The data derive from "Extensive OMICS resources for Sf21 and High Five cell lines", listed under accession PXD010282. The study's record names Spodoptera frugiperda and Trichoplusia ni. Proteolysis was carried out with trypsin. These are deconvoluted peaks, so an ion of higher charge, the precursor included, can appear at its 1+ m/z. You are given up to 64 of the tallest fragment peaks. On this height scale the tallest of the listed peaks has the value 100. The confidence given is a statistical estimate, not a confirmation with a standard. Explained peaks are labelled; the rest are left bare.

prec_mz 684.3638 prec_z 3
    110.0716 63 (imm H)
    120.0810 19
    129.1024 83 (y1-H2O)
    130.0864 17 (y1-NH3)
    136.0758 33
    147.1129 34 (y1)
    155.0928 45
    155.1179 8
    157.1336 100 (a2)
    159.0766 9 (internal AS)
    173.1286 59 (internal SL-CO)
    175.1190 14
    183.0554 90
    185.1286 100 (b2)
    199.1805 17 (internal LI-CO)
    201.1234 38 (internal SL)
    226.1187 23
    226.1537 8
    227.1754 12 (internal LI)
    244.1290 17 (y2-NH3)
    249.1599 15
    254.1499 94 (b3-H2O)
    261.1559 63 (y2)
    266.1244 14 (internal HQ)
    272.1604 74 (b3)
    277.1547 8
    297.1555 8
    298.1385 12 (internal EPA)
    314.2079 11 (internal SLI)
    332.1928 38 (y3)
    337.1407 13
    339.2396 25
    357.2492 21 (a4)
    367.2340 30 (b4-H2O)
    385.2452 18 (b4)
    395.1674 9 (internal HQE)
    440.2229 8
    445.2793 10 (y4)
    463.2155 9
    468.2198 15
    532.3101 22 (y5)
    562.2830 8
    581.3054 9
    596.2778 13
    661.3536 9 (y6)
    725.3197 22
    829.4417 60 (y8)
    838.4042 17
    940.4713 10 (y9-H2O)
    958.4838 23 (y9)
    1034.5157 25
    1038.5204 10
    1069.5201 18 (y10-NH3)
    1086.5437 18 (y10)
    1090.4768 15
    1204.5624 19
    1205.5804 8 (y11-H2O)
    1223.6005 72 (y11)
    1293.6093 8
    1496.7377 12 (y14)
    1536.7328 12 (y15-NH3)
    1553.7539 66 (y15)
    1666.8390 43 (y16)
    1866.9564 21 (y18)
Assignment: LASLIGSSVHQEPAESLANK
Certainty: secure
Modifications: none | Precursor error: +0.0 ppm | Cleavages seen: 15 of 19